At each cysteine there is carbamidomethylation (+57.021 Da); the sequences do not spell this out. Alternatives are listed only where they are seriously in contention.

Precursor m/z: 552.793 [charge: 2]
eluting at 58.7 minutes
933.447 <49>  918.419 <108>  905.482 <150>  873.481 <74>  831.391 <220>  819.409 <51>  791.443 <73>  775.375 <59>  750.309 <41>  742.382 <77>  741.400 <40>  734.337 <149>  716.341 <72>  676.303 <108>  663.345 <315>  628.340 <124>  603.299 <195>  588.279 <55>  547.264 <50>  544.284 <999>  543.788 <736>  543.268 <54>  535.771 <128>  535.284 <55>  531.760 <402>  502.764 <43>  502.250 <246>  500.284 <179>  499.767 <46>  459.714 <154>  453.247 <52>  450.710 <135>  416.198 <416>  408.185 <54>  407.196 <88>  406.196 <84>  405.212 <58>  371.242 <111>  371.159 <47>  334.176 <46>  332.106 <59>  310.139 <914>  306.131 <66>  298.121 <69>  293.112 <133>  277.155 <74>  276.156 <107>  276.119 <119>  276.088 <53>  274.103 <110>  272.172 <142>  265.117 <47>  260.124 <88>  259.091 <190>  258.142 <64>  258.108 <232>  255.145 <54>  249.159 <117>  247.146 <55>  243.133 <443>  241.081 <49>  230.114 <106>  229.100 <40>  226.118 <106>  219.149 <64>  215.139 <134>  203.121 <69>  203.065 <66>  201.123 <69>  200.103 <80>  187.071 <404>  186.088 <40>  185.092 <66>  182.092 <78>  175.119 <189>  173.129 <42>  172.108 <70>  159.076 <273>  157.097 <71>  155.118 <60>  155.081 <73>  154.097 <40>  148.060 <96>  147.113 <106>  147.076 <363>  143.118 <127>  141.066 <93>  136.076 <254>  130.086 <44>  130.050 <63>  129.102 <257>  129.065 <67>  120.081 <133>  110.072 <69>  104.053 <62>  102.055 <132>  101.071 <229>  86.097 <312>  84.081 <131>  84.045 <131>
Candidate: QANKYEVPR (prob. 99%)
Calculated monoisotopic mass: 1103.5724 Da
Matched intensity: 31%
Backbone bonds with an ion: 7 of 8
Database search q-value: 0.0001
Observed mass: 1103.571 Da
Ions assigned: [(84.045, "E-H2O immonium"), (84.081, "K-NH3 immonium"), (101.071, "a1"), (102.055, "E immonium"), (136.076, "Y immonium"), (172.108, "a2"), (175.119, "y1"), (182.092, "b2-H2O"), (200.103, "b2"), (255.145, "y2-NH3"), (272.172, "y2"), (371.242, "y3"), (453.247, "y7(2+)"), (500.284, "y4"), (543.788, "precursor-H2O(2+)"), (544.284, "precursor-NH3(2+)"), (588.279, "b5-NH3"), (663.345, "y5"), (716.341, "b6-H2O"), (734.337, "b6"), (791.443, "y6"), (905.482, "y7")]

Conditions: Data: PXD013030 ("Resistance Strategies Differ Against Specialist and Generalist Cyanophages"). Enzyme used for proteolysis: trypsin. Mass spectrometer Q Exactive, fragmentation HCD.